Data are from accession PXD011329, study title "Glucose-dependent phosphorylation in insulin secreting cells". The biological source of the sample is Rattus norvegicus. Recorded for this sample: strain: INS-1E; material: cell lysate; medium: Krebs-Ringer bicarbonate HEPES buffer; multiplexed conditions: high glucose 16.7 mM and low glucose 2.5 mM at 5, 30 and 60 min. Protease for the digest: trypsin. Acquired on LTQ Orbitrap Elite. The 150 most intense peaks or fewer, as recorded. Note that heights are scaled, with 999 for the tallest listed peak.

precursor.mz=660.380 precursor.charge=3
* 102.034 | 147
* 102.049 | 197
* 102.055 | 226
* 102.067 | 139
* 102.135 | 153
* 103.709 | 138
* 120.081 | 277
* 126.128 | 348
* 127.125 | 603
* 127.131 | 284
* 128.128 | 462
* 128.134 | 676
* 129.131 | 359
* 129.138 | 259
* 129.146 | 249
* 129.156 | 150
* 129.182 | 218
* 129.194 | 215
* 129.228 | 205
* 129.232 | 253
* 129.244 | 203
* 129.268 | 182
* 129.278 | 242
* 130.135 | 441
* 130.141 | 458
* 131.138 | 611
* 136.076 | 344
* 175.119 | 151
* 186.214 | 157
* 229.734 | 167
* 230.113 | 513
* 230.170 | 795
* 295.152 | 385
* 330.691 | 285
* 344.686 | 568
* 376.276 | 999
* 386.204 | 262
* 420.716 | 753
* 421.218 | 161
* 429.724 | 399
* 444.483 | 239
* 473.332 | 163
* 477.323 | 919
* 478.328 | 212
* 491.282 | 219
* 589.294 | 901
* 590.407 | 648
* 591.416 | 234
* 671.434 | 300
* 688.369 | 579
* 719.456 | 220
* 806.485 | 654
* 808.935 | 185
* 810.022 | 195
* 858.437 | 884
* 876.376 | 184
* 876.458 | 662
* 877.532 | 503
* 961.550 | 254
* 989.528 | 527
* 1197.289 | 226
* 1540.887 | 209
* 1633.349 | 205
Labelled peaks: 376.276 is y1+ +K[TMT6plex]; 477.323 is y2+ +T; 590.407 is y3+ +L; 719.456 is y4+ +E; 806.485 is y5+ +S; 877.532 is y6+ +A; 589.294 is b4+; 688.369 is b5+ +V; 876.458 is b7+ +TS; 989.528 is b8+ +L; 858.437 is b7-H2O+; 102.055 is imm. E; 230.170 is whole tag; 126.128 is tag reporter; 127.125 is tag reporter; 127.131 is tag reporter; 128.128 is tag reporter; 128.134 is tag reporter; 129.131 is tag reporter; 129.138 is tag reporter; 130.135 is tag reporter; 130.141 is tag reporter; 131.138 is tag reporter; 478.328 is y2+ iso1; 591.416 is y3+ iso1
Candidate: [TMT6plex]-AGC[Carbamidomethyl]AVTSLLASELTK[TMT6plex]
Probability: 99%
Close rivals: -
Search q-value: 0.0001
Taxon: Rattus norvegicus